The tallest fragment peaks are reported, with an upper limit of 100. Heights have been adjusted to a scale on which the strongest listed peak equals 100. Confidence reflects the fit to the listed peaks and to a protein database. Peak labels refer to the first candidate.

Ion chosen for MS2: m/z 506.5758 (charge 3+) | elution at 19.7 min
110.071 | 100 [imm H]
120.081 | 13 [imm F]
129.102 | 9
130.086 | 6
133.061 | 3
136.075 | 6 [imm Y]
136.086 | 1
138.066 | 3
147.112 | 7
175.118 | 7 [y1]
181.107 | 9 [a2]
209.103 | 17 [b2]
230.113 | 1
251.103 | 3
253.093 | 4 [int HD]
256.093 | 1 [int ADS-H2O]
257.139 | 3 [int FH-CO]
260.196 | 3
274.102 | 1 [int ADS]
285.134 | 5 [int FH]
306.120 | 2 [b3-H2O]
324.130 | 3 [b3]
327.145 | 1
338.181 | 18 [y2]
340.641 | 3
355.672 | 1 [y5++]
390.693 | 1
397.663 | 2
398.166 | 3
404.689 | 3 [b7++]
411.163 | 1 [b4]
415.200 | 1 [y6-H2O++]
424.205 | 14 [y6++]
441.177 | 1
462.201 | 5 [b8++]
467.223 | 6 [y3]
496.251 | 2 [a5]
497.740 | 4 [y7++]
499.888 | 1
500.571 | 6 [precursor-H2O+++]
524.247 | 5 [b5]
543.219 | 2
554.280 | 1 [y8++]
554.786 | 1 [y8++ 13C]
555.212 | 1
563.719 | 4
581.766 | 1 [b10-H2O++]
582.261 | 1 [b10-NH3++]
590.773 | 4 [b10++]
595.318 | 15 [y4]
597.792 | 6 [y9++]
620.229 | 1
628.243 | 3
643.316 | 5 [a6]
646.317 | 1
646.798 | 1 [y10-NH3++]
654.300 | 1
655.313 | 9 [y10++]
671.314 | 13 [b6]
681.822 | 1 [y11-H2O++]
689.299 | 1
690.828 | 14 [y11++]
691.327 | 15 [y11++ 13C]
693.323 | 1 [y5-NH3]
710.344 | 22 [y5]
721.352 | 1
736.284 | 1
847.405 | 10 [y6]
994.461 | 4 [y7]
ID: HADSLFHDKEYR
Estimated probability: 0.99
PTMs: none
Formula: C67H96N20O21
Theoretical neutral mass: 1516.7059 Da
Mass error: -0.2 ppm
Protein: Anaphase-promoting complex subunit 7 (ANAPC7, Q9UJX3)
Protein's organism: Homo sapiens
Neutral mass: 1516.706 Da
Order taken from the database: none

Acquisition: Species: Homo sapiens. Sample conditions: strain: K562; treatment: none (nuclear proteome); extract: nuclear extract, FASP digest; method: label-free, SAX fractionation; fraction: SAX pH 6. Peptide fragmentation: HCD.